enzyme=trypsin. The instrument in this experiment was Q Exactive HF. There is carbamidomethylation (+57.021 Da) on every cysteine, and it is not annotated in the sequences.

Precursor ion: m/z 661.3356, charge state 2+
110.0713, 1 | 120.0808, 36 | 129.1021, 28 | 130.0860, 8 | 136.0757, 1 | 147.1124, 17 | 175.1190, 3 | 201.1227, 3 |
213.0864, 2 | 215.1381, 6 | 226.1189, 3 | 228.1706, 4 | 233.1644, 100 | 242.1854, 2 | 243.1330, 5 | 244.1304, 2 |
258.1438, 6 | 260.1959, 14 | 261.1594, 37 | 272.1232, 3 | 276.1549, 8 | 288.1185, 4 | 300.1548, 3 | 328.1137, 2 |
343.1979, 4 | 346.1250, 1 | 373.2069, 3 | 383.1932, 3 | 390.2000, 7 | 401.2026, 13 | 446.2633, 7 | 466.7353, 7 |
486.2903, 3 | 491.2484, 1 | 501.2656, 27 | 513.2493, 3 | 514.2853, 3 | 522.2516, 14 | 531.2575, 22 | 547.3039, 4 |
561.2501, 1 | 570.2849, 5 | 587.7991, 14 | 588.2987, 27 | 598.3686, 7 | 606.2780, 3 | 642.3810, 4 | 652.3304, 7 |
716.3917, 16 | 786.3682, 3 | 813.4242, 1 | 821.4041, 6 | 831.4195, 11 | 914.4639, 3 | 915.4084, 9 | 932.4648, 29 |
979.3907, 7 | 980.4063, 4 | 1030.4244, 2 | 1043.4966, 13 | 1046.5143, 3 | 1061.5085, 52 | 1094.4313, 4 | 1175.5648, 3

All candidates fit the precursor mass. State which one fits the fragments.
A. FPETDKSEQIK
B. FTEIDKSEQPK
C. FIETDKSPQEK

Answer: C

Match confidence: 0.99
Annotated peaks: 147.11 (y1), 276.15 (y2), 501.27 (y4), 588.30 (y5), 716.39 (y6), 831.42 (y7), 932.46 (y8), 466.74 (y8^2+), 1061.51 (y9), 531.26 (y9^2+), 587.80 (y10^2+), 261.16 (b2), 390.20 (b3), 491.25 (b4), 606.28 (b5), 821.40 (b7), 1046.51 (b9), 1175.56 (b10), 129.10 (y1-H2O), 130.09 (y1-NH3), 258.14 (y2-H2O), 570.28 (y5-H2O), 914.46 (y8-H2O), 1043.50 (y9-H2O), 522.25 (y9-H2O^2+), 233.16 (a2), 652.33 (parent-H2O^2+), 215.14 (int(IE-CO)), 226.12 (int(PQ)), 243.13 (int(IE)), 244.13 (int(DK)), 328.11 (int(ETD-H2O)), 346.13 (int(ETD)), 120.08 (imm. F)